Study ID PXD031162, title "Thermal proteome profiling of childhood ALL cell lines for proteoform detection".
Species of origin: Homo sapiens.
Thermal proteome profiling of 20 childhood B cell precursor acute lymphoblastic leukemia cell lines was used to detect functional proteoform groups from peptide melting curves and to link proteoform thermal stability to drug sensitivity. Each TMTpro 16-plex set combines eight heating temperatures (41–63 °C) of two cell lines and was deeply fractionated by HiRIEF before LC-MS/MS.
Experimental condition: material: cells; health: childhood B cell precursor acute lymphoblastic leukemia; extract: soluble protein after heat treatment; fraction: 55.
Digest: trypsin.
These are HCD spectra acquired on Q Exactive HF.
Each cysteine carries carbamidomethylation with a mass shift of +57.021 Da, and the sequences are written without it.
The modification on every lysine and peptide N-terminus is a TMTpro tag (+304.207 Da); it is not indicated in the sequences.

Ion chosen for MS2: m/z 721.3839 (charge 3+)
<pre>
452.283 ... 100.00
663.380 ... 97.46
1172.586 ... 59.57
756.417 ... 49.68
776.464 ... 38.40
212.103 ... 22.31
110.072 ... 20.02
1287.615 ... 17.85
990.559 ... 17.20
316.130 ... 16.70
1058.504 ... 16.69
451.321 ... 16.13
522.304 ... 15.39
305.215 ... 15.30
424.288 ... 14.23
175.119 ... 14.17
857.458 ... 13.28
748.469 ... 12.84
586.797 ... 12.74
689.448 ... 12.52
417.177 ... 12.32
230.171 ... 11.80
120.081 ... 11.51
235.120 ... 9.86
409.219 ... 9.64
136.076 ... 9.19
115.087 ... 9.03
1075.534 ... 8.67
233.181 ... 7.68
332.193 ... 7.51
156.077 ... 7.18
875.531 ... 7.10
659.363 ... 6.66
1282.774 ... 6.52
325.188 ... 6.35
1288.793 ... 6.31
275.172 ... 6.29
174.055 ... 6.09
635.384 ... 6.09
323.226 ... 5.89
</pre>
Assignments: 175.119 (y1 +R); 409.219 (y3 +YA); 522.304 (y4 +L); 659.363 (y5 +H); 756.417 (y6 +P); 857.458 (y7 +T); 1075.534 (y8 +W[Dioxidation]); 1172.586 (y9 +P); 586.797 (y9 2+); 1287.615 (y10 +D); 452.283 (b1 +F); 663.380 (b3 +PN); 776.464 (b4 +L); 875.531 (b5 +V); 990.559 (b6 +D); 1058.504 (y8-NH3); 424.288 (a1); 635.384 (a3); 748.469 (a4); 212.103 (PN internal); 235.120 (PH internal); 316.130 (PW[Dioxidation] internal); 325.188 (PNL internal); 417.177 (PW[Dioxidation]T internal); 110.072 (H immonium); 120.081 (F immonium); 136.076 (Y immonium); 305.215 (cleaved tag)
Possible sequences:
- FPNLVDPW[Dioxidation]TPHLYAR - 90%
Modifications: dioxidation on W8 | Precursor error: +0.8 ppm | Explained intensity: 86% | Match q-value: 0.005 | Taxon: Homo sapiens | Precursor neutral mass: 2161.130 Da